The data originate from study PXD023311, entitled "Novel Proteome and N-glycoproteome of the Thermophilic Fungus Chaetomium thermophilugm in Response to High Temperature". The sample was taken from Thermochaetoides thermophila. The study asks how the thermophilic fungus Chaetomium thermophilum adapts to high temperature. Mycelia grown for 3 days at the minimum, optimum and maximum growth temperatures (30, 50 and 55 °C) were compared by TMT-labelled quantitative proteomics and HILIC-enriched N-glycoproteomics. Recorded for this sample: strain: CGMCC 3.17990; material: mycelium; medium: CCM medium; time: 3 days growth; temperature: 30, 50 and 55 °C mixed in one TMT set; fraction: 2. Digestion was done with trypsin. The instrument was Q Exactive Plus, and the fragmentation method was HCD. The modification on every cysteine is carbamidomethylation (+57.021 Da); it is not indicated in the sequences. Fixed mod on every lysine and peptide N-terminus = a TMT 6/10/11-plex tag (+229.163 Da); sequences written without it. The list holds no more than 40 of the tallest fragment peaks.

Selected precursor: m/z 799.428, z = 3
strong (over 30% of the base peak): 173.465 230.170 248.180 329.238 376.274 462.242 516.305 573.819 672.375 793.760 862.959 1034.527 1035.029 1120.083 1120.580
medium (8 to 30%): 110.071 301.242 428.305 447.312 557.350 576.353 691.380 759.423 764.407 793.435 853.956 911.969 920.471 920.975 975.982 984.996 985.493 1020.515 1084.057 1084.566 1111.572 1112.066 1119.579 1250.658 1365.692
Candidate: VVEDHNVIDDAIRDEAK
Assignment confidence: 99%
Matched intensity: 70% | Backbone bonds with an ion: 11 of 16 | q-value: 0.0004 | From protein: PB1 domain-containing protein (CTHT_0071400, G0SFM7) | Position in protein: 151-167 | Measured neutral mass: 2395.262 Da | Order not fixed by the main ion series: H5-N6, V7-D9, A11-R13
Peak assignments:
imm(H): 110.071
whole tag: 230.170
a1: 301.242
b1: 329.238
y1: 376.274
b2: 428.305
y2: 447.312
b6 2+: 462.242
y7 2+: 516.305
b3: 557.350
y8 2+: 573.819
y3: 576.353
b4: 672.375
y4: 691.380
prec-H2O 3+: 793.435
prec-NH3 3+: 793.760
y13-H2O 2+: 853.956
y13 2+: 862.959
y14 2+: 920.471
y14 2+ isotope: 920.975
y15-H2O 2+: 975.982
y15 2+: 984.996
y15 2+ isotope: 985.493
y16 2+: 1034.527
y16 2+ isotope: 1035.029
b9: 1250.658
b10: 1365.692